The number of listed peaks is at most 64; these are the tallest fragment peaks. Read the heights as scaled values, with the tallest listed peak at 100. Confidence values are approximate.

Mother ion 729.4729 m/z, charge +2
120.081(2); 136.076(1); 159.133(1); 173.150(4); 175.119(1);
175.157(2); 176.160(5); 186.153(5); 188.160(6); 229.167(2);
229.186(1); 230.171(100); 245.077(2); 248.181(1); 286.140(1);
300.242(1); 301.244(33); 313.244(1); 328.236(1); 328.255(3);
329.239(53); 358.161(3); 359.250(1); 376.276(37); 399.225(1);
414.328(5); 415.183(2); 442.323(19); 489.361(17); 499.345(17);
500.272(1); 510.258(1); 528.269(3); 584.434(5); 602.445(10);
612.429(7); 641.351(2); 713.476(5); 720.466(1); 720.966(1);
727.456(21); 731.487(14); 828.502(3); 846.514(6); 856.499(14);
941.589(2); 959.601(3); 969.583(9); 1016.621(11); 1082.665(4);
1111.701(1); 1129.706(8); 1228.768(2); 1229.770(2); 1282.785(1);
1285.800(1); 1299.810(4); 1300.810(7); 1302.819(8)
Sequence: (tmt)-VIGLDELLK(tmt)
Assignment confidence: 99%
Other possibilities: n/a
Mods: a TMT 6/10/11-plex tag on the N-terminus and a TMT 6/10/11-plex tag on K9
Chemical formula: C62[13C]8H122N12[15N]2O18
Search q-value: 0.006
Source protein: Sarcoplasmic/endoplasmic reticulum calcium ATPase 1 (Atp2a1, Q8R429)
Specificity: one end was not made by the enzyme
Annotated peaks: y(1) = 376.28, y(2) = 489.36, y(3) = 602.45, y(4) = 731.49, y(5) = 846.51, y(6) = 959.60, y(7) = 1016.62, y(8) = 1129.71, b(1) = 329.24, b(2) = 442.32, b(3) = 499.35, b(4) = 612.43, b(5) = 727.46, b(6) = 856.50, b(7) = 969.58, b(8) = 1082.67, y(1)-NH3 = 359.25, y(3)-H2O = 584.43, y(4)-H2O = 713.48, y(5)-H2O = 828.50, y(6)-H2O = 941.59, y(8)-H2O = 1111.70, a(1) = 301.24, a(2) = 414.33, precursor-H2O²⁺ = 720.47, internal DE = 245.08, internal GLD = 286.14, internal LDE = 358.16, internal IGLD = 399.23, internal GLDE = 415.18, intact tag = 230.17, precursor-H2O²⁺ iso1 = 720.97

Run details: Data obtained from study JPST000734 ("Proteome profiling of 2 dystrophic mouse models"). The biological material was derived from Mus musculus. The sample: strain: C57BL/6 background; material: tibialis anterior muscle; health: mixed: healthy and Duchenne muscular dystrophy models; time: 80 weeks of age; multiplexed genotypes: wild type, mdx, mdx52 (3 mice each); fraction: IEF fraction 41. Peptides were produced with trypsin as the protease. Mass spectrometer Q Exactive, fragmentation HCD.